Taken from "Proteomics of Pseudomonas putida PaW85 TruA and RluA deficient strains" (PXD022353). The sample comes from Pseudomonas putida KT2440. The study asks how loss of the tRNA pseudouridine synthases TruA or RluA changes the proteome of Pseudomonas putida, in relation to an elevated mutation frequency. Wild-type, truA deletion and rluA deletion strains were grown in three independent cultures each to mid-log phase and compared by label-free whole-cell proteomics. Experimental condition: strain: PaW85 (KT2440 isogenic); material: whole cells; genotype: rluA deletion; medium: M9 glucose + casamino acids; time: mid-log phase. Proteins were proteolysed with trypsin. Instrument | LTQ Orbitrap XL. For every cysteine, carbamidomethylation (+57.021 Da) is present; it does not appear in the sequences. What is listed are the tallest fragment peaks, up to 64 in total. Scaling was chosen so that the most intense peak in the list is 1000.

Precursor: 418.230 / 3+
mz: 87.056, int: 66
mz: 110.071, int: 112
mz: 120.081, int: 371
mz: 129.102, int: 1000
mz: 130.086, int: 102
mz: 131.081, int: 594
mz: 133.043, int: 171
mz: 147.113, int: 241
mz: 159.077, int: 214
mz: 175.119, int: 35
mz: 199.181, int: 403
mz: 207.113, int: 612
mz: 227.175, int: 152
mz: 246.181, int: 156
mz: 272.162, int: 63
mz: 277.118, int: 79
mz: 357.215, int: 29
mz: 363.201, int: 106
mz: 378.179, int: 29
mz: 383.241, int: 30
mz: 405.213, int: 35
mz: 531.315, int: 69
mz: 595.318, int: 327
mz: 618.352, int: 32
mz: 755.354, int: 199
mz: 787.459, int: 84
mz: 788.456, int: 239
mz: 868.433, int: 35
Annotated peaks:
- imm. H, 110.07
- y1-H2O, 129.10
- y1-NH3, 130.09
- a2, 131.08
- imm. C(cam), 133.04
- y1, 147.11
- b2, 159.08
- y2, 246.18
- b3, 272.16
- y6++, 378.18
- y3, 383.24
- y5, 595.32
- y6, 755.35
- y7, 868.43
First choice: SALLICPDHVK (almost certain)
Modified residues: only the fixed ones
Elemental formula: C55H93N15O16S
Calculated mass: 1251.6645 Da
Cleavages seen: 8 of 10
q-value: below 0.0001
Order not shown by the fragments: S1-A2, P7-D8